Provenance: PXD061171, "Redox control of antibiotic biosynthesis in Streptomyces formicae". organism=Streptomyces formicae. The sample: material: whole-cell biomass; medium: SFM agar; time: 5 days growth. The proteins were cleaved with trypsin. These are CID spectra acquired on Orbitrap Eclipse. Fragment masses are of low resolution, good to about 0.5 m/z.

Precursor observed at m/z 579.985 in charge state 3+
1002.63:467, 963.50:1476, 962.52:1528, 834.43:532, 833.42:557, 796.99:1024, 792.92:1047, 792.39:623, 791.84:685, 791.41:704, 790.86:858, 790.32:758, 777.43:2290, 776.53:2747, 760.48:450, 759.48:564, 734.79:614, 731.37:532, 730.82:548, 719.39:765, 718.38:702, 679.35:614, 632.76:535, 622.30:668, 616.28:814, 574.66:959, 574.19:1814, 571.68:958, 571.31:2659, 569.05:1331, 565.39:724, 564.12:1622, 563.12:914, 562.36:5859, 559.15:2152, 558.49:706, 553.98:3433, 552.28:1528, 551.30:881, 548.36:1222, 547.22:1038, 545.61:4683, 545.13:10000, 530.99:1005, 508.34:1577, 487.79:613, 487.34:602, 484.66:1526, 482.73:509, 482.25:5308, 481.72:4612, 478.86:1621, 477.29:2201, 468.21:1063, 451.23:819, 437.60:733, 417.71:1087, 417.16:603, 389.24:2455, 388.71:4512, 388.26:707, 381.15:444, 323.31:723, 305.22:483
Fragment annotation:
y1 +K[TMTpro]	451.23
y2 +G	508.34
y3 +N	622.30
y4 +G	679.35
y5 +P	776.53
y5²⁺	388.71
b1 +[TMTpro]-Y	468.21
b3 +LH	718.38
b4 +D	833.42
b5 +E	962.52
b5²⁺	481.72
b7²⁺ +PG	559.15
b8²⁺ +N	616.28
precursor-H2O³⁺	574.19
ID: [TMTpro]-YLHDEPGNGK[TMTpro]
How sure: firm
Alternatives: nothing close
Modified residues: a TMTpro tag on the N-terminus and a TMTpro tag on K10
Formula: C65[13C]14H122N16[15N]4O23
Theoretical neutral mass: 1736.9343 Da
Cleavages seen: 8 of 9
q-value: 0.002
Protein match: Leucine-binding protein domain-containing protein (KY5_6467c, A0A291QJ66)
Position in protein: 259-268
Species: Streptomyces formicae
Precursor neutral mass: 1736.933 Da
Order taken from the database: L2-H3